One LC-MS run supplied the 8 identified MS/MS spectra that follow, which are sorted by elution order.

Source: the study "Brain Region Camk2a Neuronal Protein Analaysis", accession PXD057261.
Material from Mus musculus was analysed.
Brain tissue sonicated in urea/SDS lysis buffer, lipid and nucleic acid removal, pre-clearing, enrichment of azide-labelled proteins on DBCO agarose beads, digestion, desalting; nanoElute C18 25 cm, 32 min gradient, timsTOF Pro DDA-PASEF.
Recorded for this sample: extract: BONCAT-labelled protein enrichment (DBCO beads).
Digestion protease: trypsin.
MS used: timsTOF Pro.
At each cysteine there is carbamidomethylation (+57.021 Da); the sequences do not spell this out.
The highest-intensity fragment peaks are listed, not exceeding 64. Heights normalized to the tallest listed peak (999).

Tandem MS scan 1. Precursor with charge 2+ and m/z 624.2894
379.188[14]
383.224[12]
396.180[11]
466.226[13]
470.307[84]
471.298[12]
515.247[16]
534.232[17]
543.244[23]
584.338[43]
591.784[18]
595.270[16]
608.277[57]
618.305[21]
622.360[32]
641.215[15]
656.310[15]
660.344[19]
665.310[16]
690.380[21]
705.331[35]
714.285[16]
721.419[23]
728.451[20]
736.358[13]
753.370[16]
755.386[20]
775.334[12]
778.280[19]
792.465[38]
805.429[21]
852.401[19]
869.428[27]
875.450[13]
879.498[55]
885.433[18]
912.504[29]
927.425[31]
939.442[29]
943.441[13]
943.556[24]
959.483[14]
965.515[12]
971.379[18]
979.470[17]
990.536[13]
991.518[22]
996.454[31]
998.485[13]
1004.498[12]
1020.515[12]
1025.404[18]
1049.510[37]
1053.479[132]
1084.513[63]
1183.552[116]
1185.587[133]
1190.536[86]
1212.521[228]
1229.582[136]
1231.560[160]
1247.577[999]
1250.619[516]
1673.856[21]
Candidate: GHGGSFIQECR [0.90]
Elemental formula: C51H78N18O17S
Calculated mass: 1246.5513 Da
Precursor error: +10.4 ppm
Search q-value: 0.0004
What each peak is: y5 at 705.331; y6 +F at 852.401; y7 +S at 939.442; y8 +G at 996.454; y9 +G at 1053.479; y10 +H at 1190.536; b7 at 656.310

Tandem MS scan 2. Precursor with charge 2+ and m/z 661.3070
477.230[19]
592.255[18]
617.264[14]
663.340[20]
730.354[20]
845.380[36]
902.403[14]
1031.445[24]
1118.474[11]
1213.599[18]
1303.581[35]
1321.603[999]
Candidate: (-17.03)-QRDYALDGESGK [0.90]
Elemental formula: C55H84N16O22
Calculated mass: 1320.5946 Da
Precursor error: +3.7 ppm
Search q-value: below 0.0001
What each peak is: y5 at 477.230; y6 +D at 592.255; b5 at 617.264; b6 +L at 730.354; b7 +D at 845.380; b8 +G at 902.403; b9 +E at 1031.445; b10 +S at 1118.474; precursor at 1321.603

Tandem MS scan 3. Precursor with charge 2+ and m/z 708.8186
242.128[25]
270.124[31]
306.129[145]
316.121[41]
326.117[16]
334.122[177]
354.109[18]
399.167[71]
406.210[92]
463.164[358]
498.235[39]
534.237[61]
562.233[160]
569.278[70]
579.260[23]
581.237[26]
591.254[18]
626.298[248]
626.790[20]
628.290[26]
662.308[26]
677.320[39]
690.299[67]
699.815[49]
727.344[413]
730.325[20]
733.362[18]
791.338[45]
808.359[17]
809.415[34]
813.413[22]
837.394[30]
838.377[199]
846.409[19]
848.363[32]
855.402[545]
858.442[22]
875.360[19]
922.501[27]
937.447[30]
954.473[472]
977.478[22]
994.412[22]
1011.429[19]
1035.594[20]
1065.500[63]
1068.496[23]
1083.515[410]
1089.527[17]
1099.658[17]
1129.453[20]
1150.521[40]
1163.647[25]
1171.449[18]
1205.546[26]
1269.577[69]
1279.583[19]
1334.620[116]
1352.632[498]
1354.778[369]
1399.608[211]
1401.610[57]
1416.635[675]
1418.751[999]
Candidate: M(+15.99)WEVQTGYCVK [0.99]
Elemental formula: C62H93N15O19S2
Calculated mass: 1415.6214 Da
Precursor error: +0.9 ppm
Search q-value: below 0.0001
What each peak is: y3 +CVK at 406.210; y4 +Y at 569.278; y5 +G at 626.298; y6 +T at 727.344; y7 +Q at 855.402; y8 +V at 954.473; y9 +E at 1083.515; b2 +M(+15.99)W at 334.122; b3 +E at 463.164; b4 +V at 562.233; b5 +Q at 690.299; b6 +T at 791.338; b7 +G at 848.363; b8 +Y at 1011.429; b9 +C at 1171.449; y7-H2O at 837.394; y7-NH3 at 838.377; y8-NH3 at 937.447; y9-H2O at 1065.500; y10-NH3²⁺ at 626.790; b2-CH4SO at 270.124; b3-CH4SO at 399.167; b4-CH4SO at 498.235; a2 at 306.129; a4 at 534.237; precursor-H2O²⁺ at 699.815; precursor at 1416.635

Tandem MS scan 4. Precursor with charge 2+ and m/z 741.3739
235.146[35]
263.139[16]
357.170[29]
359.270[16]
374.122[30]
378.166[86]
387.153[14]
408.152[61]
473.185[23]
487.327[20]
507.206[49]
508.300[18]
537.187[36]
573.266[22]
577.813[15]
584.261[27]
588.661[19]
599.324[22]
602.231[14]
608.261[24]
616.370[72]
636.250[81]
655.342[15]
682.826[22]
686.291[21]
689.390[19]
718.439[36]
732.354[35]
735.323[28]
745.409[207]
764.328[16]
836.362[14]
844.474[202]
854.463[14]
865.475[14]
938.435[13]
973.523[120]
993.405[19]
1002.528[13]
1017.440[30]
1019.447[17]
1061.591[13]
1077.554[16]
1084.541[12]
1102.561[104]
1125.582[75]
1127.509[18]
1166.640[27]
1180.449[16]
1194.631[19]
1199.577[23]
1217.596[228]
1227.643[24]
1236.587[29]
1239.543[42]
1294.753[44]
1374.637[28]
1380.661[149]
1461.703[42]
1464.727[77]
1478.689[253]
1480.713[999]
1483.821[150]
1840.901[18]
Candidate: DLQPYM(+15.99)PLPHVR [0.90]
Elemental formula: C67H104N18O18S
Calculated mass: 1480.7497 Da
Precursor error: -11.1 ppm
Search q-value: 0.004
What each peak is: y4 at 508.300; y6 +PL at 718.439; y7 +M(+15.99) at 865.475; y9 +PY at 1125.582; b3 +DLQ at 357.170; b6 +PYM(+15.99) at 764.328; y9-CH4SO at 1061.591
Apparently also in the isolation window: VYDEEVEEQVLK, charge 2, m/z 740.37; its peaks: b2 at 263.139; b3 at 378.166; y4 at 487.327; b4 at 507.206; y5 at 616.370; b5 at 636.250; b6 at 735.323; y6 at 745.409; y7 at 844.474; y8 at 973.523; b8 at 993.405; y9 at 1102.561; y10 at 1217.596; y11 at 1380.661

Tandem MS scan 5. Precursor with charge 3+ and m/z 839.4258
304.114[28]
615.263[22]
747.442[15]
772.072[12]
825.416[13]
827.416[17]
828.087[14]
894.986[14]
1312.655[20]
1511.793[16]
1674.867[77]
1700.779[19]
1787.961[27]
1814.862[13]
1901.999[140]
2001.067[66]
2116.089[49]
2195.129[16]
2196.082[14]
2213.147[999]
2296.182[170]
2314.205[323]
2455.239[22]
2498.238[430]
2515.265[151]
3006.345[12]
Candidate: SDTPDVNIYYTLDGSKPDFLKK [0.90]
Elemental formula: C114H174N26O38
Calculated mass: 2515.2482 Da
Precursor error: +2.9 ppm
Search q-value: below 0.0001
What each peak is: y6 at 747.442; y13 at 1511.793; y14 +Y at 1674.867; y15 +I at 1787.961; y16 +N at 1901.999; y17 +V at 2001.067; y18 +D at 2116.089; y19 +P at 2213.147; y20 +T at 2314.205; y20³⁺ at 772.072; b3 +SDT at 304.114; b6 +PDV at 615.263; y19-H2O at 2195.129; y20-H2O at 2296.182

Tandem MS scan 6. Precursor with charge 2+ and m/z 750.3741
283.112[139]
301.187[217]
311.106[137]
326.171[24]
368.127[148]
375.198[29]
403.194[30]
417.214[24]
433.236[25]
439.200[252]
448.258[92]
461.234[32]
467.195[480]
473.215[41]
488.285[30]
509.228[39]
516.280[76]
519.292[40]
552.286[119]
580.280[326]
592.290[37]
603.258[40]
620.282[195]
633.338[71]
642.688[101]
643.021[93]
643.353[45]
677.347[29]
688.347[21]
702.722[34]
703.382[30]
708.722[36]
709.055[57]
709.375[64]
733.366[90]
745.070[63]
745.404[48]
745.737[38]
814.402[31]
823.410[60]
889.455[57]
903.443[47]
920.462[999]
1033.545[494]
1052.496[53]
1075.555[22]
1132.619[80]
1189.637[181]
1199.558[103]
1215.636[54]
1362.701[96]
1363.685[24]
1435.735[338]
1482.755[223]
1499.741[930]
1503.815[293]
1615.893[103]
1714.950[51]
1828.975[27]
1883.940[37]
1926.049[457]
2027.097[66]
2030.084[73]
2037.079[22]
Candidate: HGSANINDRSMLGK [0.90]
Elemental formula: C60H102N22O21S
Calculated mass: 1498.7311 Da
Precursor error: +1.7 ppm
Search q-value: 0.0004
What each peak is: y4 at 448.258; y8 at 920.462; y9 +I at 1033.545; y13 at 1362.701; b5 at 467.195; b6 +I at 580.280; b10 at 1052.496; y8-NH3 at 903.443; a6 at 552.286; precursor at 1499.741

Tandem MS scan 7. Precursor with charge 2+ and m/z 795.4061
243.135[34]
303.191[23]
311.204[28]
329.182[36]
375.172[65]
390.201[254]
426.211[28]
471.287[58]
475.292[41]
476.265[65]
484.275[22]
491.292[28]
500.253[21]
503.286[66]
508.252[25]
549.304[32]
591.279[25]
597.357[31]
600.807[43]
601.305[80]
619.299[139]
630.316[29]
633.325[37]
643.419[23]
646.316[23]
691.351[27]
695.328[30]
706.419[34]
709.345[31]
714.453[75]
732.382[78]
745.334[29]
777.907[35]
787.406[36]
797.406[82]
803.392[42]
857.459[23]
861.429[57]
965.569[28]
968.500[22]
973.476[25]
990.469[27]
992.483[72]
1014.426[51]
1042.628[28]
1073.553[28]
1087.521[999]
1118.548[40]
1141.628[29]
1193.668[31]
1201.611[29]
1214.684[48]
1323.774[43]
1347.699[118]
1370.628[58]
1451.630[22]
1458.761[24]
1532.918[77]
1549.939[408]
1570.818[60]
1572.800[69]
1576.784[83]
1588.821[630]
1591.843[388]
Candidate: LEFLPEEIGQMQR [0.99]
Elemental formula: C70H112N18O22S
Calculated mass: 1588.7919 Da
Precursor error: +3.6 ppm
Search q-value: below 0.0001
What each peak is: y5 at 619.299; y6 +I at 732.382; y7 +E at 861.429; y8 +E at 990.469; y9 +P at 1087.521; y10²⁺ +L at 600.807; b2 +LE at 243.135; b3 +F at 390.201; b4 +L at 503.286; a4 at 475.292

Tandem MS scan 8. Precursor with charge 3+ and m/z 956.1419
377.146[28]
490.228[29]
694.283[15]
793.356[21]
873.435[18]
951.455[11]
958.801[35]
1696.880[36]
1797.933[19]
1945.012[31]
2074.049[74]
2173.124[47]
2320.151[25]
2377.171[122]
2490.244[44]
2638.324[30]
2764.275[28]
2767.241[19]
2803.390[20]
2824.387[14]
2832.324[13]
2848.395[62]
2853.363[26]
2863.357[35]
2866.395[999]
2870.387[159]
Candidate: NDFLGM(+15.99)VEFTPQTLQQKPPNGWFR [0.90]
Elemental formula: C131H192N34O37S
Calculated mass: 2865.3908 Da
Precursor error: +4.5 ppm
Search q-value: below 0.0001
What each peak is: y7 at 873.435; y14 at 1696.880; y15 +T at 1797.933; y16 +F at 1945.012; y17 +E at 2074.049; y18 +V at 2173.124; y19 +M(+15.99) at 2320.151; y20 +G at 2377.171; y21 +L at 2490.244; b3 +NDF at 377.146; b4 +L at 490.228; b6 +GM(+15.99) at 694.283; b7 +V at 793.356; precursor at 2866.395